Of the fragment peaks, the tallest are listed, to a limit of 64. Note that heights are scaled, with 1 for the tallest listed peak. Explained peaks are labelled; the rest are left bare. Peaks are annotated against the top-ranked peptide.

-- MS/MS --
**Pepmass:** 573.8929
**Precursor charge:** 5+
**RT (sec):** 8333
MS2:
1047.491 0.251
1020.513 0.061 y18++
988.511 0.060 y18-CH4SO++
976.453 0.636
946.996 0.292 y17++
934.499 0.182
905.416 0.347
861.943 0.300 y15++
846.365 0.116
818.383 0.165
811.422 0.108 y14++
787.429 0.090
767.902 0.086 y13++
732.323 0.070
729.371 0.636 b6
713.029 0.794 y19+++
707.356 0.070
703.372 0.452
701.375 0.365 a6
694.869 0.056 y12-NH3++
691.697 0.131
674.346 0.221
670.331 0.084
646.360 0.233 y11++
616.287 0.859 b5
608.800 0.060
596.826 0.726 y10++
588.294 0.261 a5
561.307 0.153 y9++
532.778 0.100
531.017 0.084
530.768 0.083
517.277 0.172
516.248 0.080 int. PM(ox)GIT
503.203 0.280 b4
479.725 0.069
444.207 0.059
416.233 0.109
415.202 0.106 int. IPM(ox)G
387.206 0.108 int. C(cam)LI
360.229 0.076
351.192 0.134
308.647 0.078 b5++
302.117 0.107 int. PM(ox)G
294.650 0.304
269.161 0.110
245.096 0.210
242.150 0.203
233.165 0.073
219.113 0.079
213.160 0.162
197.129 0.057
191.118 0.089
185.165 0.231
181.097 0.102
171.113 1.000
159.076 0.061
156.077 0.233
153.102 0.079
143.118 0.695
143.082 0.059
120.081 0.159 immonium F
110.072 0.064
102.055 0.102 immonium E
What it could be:
* ARDC(cam)LIPM(ox)GITSENVAERFGISREK	0.99
Modified residues: carbamidomethylation on C4 and oxidation on M8
Monoisotopic mass: 2864.4273 Da
Precursor mass error: +0.3 ppm
Share of listed intensity explained: 44%
Bonds covered: 11 of 24
Taxon: Homo sapiens
Precursor neutral mass: 2864.428 Da
Another precursor seems to contribute: VAASDWTFLH, charge 2, m/z 573.78; its peaks: y1 156.077, b2 171.113, b3 242.150, y2 269.161, b5 444.207, y4 517.277, y6 818.383, y7 905.416, y8 976.453, y9 1047.491

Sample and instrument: The biological source of the sample is Homo sapiens. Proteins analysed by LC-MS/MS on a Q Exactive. Conditions of this sample: method: Q Exactive, LC-MS/MS. The peptides come from proteins digested with trypsin. Fragmentation by HCD.